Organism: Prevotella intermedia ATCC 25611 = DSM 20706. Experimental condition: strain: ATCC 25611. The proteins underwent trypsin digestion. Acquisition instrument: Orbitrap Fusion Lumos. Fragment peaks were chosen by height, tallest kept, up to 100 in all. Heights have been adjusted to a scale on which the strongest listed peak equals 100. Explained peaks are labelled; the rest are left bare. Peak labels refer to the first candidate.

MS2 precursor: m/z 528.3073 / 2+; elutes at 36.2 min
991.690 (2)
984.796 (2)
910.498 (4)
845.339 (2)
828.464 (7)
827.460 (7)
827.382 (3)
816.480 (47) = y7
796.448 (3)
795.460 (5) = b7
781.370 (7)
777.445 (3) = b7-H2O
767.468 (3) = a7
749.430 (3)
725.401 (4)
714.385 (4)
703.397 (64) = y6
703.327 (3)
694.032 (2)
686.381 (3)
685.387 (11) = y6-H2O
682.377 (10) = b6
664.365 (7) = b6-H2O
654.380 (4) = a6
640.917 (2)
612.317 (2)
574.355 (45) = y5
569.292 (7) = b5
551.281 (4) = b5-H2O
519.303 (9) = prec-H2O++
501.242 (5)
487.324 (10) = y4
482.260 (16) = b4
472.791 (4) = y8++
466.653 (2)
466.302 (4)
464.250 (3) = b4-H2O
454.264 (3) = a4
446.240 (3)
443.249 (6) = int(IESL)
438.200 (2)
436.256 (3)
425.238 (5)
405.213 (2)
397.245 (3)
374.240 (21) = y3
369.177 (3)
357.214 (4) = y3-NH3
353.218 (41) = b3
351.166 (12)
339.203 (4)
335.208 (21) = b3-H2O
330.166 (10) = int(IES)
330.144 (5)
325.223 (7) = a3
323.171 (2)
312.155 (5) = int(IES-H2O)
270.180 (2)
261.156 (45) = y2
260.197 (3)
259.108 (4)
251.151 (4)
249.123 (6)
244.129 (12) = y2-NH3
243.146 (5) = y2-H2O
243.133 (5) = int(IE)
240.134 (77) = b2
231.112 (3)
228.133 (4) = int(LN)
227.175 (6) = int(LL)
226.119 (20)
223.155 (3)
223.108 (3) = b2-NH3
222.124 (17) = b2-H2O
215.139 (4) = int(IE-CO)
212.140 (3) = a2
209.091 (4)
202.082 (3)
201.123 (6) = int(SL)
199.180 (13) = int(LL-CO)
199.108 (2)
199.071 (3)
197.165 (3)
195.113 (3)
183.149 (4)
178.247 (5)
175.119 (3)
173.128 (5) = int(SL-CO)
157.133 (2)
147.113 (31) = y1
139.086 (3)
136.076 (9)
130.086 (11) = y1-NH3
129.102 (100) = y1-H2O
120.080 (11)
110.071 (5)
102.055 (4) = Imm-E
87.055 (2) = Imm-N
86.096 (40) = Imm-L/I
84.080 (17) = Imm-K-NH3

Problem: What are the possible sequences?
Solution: (pyro)-QKIESLLNK [firm, 99%]